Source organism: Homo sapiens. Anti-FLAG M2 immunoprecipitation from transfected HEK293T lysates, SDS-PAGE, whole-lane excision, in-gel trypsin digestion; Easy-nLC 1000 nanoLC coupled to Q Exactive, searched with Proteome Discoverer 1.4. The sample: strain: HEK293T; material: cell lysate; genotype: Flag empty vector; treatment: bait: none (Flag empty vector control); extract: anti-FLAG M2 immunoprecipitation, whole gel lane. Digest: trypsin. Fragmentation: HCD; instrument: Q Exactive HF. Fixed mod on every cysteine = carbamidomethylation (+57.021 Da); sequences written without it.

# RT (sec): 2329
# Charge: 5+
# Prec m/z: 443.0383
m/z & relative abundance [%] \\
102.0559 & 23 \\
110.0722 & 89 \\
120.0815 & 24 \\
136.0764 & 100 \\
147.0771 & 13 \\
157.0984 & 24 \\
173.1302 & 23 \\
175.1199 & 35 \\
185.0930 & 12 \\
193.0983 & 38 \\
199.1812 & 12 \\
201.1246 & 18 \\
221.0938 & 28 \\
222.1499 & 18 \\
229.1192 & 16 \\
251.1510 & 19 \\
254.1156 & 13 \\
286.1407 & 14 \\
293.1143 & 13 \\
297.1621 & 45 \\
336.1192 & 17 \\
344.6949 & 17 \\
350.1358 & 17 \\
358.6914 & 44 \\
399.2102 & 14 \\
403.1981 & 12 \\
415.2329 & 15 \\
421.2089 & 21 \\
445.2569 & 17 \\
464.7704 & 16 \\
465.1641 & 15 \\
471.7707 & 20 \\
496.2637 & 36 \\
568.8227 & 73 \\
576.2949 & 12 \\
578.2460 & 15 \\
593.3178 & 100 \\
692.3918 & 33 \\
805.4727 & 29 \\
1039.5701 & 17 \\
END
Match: LDGYELPSSLPPHLVPPSHR [99%]
Chemical formula: C101H155N27O29
Theoretical neutral mass: 2210.1484 Da
Share of listed intensity explained: 78%
Backbone bonds with an ion: 11 of 19
Protein match: EH domain-containing protein 4 (EHD4, Q9H223)
Position in protein: 515-534
Protein's organism: Homo sapiens
Neutral mass: 2210.155 Da
Assigned peaks: 136.0764: imm. Y | 593.3178: y5 | 110.0722: imm. H | 568.8227: y10^2 | 297.1621: y5^2 | 193.0983: int. GY-CO | 496.2637: y4 | 175.1199: y1 | 692.3918: y6 | 805.4727: y7 | 221.0938: int. GY | 157.0984: int. PS-CO | 102.0559: imm. E | 471.7707: y8^2 | 251.1510: int. HL | 201.1246: a2 | 336.1192: int. DGY | 350.1358: int. GYE | 445.2569: int. LPPH | 229.1192: b2 | 465.1641: int. DGYE | 578.2460: b5 | 399.2102: y3 | 286.1407: b3 | 293.1143: int. YE | 185.0930: int. PS | 576.2949: y5-NH3